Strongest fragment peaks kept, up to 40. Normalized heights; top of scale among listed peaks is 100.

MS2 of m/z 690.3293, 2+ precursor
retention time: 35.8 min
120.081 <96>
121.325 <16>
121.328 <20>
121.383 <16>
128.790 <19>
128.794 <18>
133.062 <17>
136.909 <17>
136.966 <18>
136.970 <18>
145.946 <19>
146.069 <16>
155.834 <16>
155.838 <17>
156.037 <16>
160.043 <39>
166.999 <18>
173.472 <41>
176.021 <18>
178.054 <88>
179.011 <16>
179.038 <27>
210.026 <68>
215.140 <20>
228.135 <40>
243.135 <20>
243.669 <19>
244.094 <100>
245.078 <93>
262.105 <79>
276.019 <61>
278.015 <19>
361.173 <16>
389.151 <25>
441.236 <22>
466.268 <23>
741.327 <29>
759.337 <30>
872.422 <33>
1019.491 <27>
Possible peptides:
* ELAGLC(cam)DLFVQD, probability 90%
PTMs: carbamidomethylation on C6 | Chemical formula: C60H94N14O21S | Calculated monoisotopic mass: 1378.6439 Da | Backbone bonds with an ion: 5 of 11 | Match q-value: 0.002 | Organism: Kuenenia stuttgartiensis | Observed mass: 1378.644 Da | Stretches of unproven order: E1-L2, A3-D7, Q11-D12
Fragment assignments: y2 262.11, y3 361.17, b2 243.14, b7 759.34, b8 872.42, b9 1019.49, y2-H2O 244.09, y2-NH3 245.08, b5-H2O 466.27, b7-H2O 741.33, a2 215.14, int VQ 228.14, int LC(cam)D 389.15, imm. F 120.08

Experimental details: The biological material was derived from Candidatus Kuenenia stuttgartensis. Protease used: trypsin. The peptide ions were fragmented by HCD; the mass spectrometer was Orbitrap Fusion.